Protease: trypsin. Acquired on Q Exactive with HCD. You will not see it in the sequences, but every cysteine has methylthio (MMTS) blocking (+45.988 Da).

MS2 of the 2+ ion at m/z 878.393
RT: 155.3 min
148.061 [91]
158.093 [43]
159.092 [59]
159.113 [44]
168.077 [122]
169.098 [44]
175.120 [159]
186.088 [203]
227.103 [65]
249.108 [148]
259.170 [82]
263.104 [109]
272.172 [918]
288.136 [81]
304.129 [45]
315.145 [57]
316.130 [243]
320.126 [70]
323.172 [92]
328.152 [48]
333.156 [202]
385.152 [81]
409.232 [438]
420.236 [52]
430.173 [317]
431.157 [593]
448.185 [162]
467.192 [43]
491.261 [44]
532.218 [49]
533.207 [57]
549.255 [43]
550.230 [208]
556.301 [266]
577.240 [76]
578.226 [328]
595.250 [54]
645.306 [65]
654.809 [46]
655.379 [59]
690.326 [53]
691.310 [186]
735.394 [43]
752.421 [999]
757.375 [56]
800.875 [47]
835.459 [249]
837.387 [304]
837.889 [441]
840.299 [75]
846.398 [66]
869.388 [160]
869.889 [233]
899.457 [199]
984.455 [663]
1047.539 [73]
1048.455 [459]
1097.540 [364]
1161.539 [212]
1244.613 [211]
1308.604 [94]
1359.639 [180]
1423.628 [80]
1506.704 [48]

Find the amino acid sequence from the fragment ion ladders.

Precursor neutral mass is 1754.771 Da (m/z 878.393, charge state 2+).

y series, C-terminal residue first, counted from water plus a proton (19.018):
y1 175.120: +156.102 = R
y2 272.172: +97.052 = P
y3 409.232: +137.060 = H
y4 556.301: +147.069 = F
y6 752.421: +196.120 = a gap that may be P + V (this step gives no order)
y7 899.457: +147.036 = M(+15.99)
y8 1048.455: +148.998 = C(+45.99)
y9 1161.539: +113.084 = L/I
y10 1308.604: +147.065 = F
y11 1423.628: +115.024 = D
MH+ exceeds the last y ion by 332.15, corresponding to residues left unassigned

b ions, from the N-terminus, starting at a proton (1.007):
b2 186.088: +185.081 = a gap that may be A + N, or G + Q (this step gives no order)
b3 333.156: +147.068 = F
b4 448.185: +115.029 = D
b5 595.250: +147.065 = F

Result: (185.081 Da)FDFLCM(ox)(196.120 Da)FHPR, incomplete where a mass is shown. Any L could be I.

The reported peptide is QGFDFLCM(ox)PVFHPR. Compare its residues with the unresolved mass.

185.081 Da is QG, whose residues add up to 185.080.
196.120 Da is PV, whose residues add up to 196.121.
The peptide's calculated mass is 1754.773 Da.

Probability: 99%
Fragment assignments: 158.09 (a2); 168.08 (b2-18); 175.12 (y1); 186.09 (b2); 263.10 (internal FD); 272.17 (y2); 315.15 (b3-18); 316.13 (b3-17); 320.13 (internal GFD); 333.16 (b3); 409.23 (y3); 430.17 (b4-18); 431.16 (b4-17); 448.19 (b4); 467.19 (internal GFDF); 556.30 (y4); 577.24 (b5-18); 578.23 (b5-17); 595.25 (b5); 654.81 (y10^2+); 690.33 (b6-18); 691.31 (b6-17); 735.39 (y6-17); 752.42 (y6); 835.46 (y7-64); 846.40 (prec-64^2+); 869.39 (prec-18^2+); 869.89 (prec-17^2+); 899.46 (y7); 984.46 (y8-64); 1048.46 (y8); 1097.54 (y9-64); 1161.54 (y9); 1244.61 (y10-64); 1308.60 (y10); 1359.64 (y11-64); 1423.63 (y11); 1506.70 (y12-64)